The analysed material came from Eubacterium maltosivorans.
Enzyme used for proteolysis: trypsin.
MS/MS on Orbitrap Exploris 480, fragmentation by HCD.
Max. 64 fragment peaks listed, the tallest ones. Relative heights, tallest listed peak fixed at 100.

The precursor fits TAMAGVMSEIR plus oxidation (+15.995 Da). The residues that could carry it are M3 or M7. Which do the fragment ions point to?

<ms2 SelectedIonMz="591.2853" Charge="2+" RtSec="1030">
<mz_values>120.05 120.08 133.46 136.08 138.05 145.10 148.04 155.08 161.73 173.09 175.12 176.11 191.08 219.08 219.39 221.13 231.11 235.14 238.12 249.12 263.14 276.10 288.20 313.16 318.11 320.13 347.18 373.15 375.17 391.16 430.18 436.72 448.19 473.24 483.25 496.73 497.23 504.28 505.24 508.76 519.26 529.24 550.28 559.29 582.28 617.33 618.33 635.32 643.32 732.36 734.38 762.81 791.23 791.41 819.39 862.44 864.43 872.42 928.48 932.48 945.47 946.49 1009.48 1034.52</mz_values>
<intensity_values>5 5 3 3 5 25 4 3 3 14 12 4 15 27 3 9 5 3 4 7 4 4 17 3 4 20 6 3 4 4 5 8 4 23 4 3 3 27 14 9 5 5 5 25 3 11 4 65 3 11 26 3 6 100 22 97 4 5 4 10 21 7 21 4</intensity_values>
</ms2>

TAM(+15.99)AGVMSEIR, with M3 as the site. The evidence from y5+ at 635.32, y7+ at 791.41 and y8+ at 862.44 fits M3 and not M7.

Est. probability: 0.99
Fragment matches:
  145.10 a2+
  155.08 b2-H2O+
  173.09 b2+
  175.12 y1+
  191.08 internal AM(+15.99)-CO
  219.08 internal AM(+15.99)
  276.10 internal M(+15.99)AG
  288.20 y2+
  320.13 b3+
  373.15 b4-H2O+
  391.16 b4+
  430.18 b5-H2O+
  473.24 y9-CH4SO++
  483.25 b6-CH4SO+
  496.73 y9-NH3++
  497.23 y9-NH3++ M+1
  504.28 y4+
  505.24 y9++
  529.24 b6-H2O+
  559.29 parent-CH4SO++
  582.28 parent-H2O++
  635.32 y5+
  734.38 y6+
  791.41 y7+
  862.44 y8+
  1009.48 y9+